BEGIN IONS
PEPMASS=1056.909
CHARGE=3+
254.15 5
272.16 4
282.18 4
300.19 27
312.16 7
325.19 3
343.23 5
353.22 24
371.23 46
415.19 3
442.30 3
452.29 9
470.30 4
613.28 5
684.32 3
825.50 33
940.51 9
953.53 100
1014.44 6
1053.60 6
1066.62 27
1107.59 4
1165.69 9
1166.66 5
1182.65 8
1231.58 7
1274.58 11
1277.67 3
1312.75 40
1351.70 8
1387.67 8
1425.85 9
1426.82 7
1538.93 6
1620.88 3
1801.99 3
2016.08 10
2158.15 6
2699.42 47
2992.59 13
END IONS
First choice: TVVAVPDVTEAASGADFLIFVIPH[+57.0215]QFIVR - 35%
Explained peaks:
b3-H2O 282.18
b3 300.19
internal VPD 312.16
a4 343.23
b4-H2O 353.22
b4 371.23
a5 442.30
b5-H2O 452.29
b5 470.30
internal PDVTEA 613.28
y7 953.53
y8 1066.62
y9 1165.69
y10 1312.75
y11 1425.85
y12 1538.93
y24 2699.42

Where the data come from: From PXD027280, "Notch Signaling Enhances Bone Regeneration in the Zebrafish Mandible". The sample was prepared from Danio rerio. Conditions of this sample: material: regenerating mandible tissue. Cleavage enzyme: trypsin. The instrument used was Q Exactive HF. Fragments with a clear isotope pattern were recalculated as singly charged ions.